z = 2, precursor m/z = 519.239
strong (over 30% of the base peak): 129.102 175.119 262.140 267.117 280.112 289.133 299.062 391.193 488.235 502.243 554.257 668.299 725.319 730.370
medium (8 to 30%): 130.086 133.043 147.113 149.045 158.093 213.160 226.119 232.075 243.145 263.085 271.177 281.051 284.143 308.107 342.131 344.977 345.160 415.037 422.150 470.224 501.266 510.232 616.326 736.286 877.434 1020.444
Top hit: C(cam)FNKPEDK
ID confidence: confident, 99%
Also possible: nothing close
Modifications: carbamidomethylation on C1 | Elemental formula: C44H68N12O15S | Intensity explained: 46% | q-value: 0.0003 | Source protein: Ubiquitin-ribosomal protein eS31 fusion protein (Rps27a, P62983) | Position in protein: 149-156 | Taxon: Mus musculus | Specificity: one end was not made by the enzyme | Order taken from the database: P5-E6
Interpreted peaks: 129.102 = y1-H2O | 130.086 = y1-NH3 | 133.043 = a1 | 147.113 = y1 | 243.145 = internal-NK | 262.140 = y2 | 267.117 = b4-NH3²⁺ | 280.112 = a2 | 308.107 = b2 | 342.131 = internal-PED | 422.150 = b3 | 470.224 = y4-H2O | 488.235 = y4 | 510.232 = p-H2O²⁺ | 616.326 = y5 | 730.370 = y6 | 877.434 = y7

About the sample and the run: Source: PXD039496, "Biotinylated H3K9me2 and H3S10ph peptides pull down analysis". Origin (species): Mus musculus. Experimental condition: strain: EGFP-SSC cell line; material: spermatogonial stem cell lysate; treatment: H3K9me2 peptide bait; time: 48 h differentiation co-culture; extract: biotin-streptavidin peptide pull-down, on-bead digest. The enzyme used for digestion was trypsin. The mass spectrometer was Orbitrap Fusion Lumos. Note that fragments of known charge are reported as if singly charged.